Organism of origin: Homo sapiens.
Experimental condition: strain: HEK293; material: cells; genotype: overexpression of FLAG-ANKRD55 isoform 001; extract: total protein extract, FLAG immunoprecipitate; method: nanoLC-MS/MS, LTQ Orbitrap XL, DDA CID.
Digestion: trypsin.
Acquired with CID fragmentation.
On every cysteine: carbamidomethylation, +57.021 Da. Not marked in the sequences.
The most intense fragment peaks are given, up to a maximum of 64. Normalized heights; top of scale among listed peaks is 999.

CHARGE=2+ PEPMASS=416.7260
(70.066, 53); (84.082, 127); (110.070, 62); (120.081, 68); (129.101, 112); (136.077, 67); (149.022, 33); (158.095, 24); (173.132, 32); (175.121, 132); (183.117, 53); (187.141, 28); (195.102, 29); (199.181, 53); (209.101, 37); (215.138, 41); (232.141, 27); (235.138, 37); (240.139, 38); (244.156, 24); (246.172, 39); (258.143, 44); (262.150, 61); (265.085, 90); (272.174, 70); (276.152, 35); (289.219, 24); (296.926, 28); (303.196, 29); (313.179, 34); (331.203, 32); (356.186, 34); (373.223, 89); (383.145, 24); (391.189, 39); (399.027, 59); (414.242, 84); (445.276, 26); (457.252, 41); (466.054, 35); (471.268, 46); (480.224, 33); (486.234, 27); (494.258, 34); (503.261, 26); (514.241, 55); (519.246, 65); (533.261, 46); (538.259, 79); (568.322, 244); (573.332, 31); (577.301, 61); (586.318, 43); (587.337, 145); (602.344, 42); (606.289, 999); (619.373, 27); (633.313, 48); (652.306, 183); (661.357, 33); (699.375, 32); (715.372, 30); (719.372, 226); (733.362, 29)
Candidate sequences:
#1 LLSQESR 0.99
Mods: none; Calculated monoisotopic mass: 831.4450 Da; Intensity explained: 35%; Protein's organism: Homo sapiens; Precursor neutral mass: 831.437 Da; Residues the ladder does not order: none
Marked peaks: y1-NH3 158.095 | y1 175.121 | a2 199.181 | y2 262.150 | y3 391.189 | y4 519.246 | y5 606.289 | y6 719.372